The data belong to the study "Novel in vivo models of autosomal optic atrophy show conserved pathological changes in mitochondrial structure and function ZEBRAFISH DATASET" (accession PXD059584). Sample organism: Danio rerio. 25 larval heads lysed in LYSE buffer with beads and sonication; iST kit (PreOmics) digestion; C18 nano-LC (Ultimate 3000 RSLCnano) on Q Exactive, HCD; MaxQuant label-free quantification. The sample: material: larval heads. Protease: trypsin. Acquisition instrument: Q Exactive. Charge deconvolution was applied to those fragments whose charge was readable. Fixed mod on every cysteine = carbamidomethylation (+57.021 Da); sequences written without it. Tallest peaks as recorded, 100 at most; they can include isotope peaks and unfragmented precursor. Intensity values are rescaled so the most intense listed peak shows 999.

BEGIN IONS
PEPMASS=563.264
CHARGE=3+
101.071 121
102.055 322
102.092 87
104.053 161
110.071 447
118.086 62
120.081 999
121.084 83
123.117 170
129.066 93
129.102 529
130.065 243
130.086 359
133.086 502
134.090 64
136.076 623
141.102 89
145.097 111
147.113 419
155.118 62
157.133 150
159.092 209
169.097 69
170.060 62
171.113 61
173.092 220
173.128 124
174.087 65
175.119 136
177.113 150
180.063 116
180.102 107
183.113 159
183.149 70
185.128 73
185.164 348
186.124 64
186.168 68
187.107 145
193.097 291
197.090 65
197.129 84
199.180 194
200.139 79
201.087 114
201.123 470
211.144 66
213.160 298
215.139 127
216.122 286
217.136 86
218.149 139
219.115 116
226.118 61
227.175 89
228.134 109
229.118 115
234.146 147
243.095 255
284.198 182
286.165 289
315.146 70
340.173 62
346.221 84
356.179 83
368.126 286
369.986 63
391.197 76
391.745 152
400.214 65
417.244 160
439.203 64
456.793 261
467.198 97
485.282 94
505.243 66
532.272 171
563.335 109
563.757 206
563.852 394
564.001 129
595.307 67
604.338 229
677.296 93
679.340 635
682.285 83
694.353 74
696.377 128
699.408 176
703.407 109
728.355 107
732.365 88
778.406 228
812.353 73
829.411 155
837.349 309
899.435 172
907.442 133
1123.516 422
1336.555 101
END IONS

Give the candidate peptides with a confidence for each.
1. GYM(ox)VWQEVFDNGVK, probability 0.99

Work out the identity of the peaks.
y1 = 147.113; y4 = 417.244; y5 = 532.272; y6 = 679.340; y6++ = 340.173; y7 = 778.406; y8 = 907.442; b3 = 368.126; b4 = 467.198; y1-H2O = 129.102; y1-NH3 = 130.086; y4-NH3 = 400.214; a2 = 193.097; a4 = 439.203; Imm-Q = 101.071; Imm-E = 102.055; Imm-M = 104.053; Imm-F = 120.081; Imm-Y = 136.076; Imm-W = 159.092; Imm-F isotope = 121.084